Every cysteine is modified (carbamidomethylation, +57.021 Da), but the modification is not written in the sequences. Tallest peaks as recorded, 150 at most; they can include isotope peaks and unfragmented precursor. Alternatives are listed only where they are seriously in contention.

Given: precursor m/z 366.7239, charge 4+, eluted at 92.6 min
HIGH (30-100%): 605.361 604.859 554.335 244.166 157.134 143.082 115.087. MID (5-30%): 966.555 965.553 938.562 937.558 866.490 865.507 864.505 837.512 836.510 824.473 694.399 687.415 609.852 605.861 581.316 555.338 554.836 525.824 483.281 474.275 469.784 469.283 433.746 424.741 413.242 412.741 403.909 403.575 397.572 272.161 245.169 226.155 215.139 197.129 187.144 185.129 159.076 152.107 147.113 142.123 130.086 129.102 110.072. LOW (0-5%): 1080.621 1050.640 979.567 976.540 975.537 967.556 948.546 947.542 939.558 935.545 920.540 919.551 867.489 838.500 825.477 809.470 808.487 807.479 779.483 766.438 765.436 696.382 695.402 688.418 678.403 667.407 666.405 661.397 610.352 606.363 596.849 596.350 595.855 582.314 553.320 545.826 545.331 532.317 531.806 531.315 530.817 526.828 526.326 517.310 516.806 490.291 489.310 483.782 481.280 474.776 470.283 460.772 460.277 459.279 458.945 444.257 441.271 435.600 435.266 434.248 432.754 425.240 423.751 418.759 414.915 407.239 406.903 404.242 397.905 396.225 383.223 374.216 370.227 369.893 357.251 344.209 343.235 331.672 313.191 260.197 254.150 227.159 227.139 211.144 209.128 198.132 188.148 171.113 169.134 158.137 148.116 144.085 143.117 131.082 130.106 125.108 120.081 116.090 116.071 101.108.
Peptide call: AALTGLLHRTSVPK
Probability correct: 0.99
Other candidates: n/a
PTMs: none
Chemical formula: C65H114N20O18
Precursor error: +3.1 ppm
Intensity explained: 72%
From protein: Trifunctional enzyme subunit beta, mitochondrial (HADHB, P55084)
Organism: Homo sapiens
Interpreted peaks: 101.108 -> Imm-K; 110.072 -> Imm-H; 115.087 -> a2; 116.090 -> a2 13C; 129.102 -> y1-H2O; 130.086 -> y1-NH3; 130.106 -> y1-H2O 13C; 131.082 -> int TG-CO; 143.082 -> b2; 143.117 -> int GL-CO; 144.085 -> b2 13C; 147.113 -> y1; 148.116 -> y1 13C; 157.134 -> int AL-CO; 158.137 -> int AL-CO 13C; 159.076 -> int TG; 169.134 -> int VP-CO; 171.113 -> int GL; 185.129 -> int AL; 187.144 -> int LT-CO; 188.148 -> int LT-CO 13C; 197.129 -> int VP; 198.132 -> int VP 13C; 215.139 -> int LT; 226.155 -> y2-H2O; 227.139 -> y2-NH3; 227.159 -> y2-H2O 13C; 244.166 -> y2; 245.169 -> y2 13C; 254.150 -> int LTG-H2O; 272.161 -> int LTG; 313.191 -> y8+++; 343.235 -> y3; 344.209 -> y6++; 369.893 -> y10+++; 370.227 -> y10+++ 13C; 396.225 -> b5-H2O; 403.575 -> y11+++; 403.909 -> y11+++ 13C; 404.242 -> y11+++ 13C2; 412.741 -> y7++; 413.242 -> y7++ 13C; 441.271 -> y12+++; 444.257 -> int RTSV; 460.277 -> y8-H2O++; 460.772 -> y8-NH3++; 469.283 -> y8++; 469.784 -> y8++ 13C; 470.283 -> y8++ 13C2; 525.824 -> y9++; 526.326 -> y9++ 13C; 526.828 -> y9++ 13C2; 531.315 -> y5; 532.317 -> y5 13C; 545.331 -> y10-H2O++; 545.826 -> y10-NH3++; 554.335 -> y10++; 554.836 -> y10++ 13C; 555.338 -> y10++ 13C2; 595.855 -> y11-H2O++; 604.859 -> y11++; 605.361 -> y11++ 13C; 605.861 -> y11++ 13C2; 606.363 -> y11++ 13C3; 661.397 -> y12++; 687.415 -> y6; 688.418 -> y6 13C; 824.473 -> y7; 825.477 -> y7 13C; 919.551 -> y8-H2O; 920.540 -> y8-NH3; 937.558 -> y8; 938.562 -> y8 13C; 939.558 -> y8 13C2; 1050.640 -> y9

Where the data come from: The sample was prepared from Homo sapiens. Protease used: trypsin. Fragmentation mode: HCD.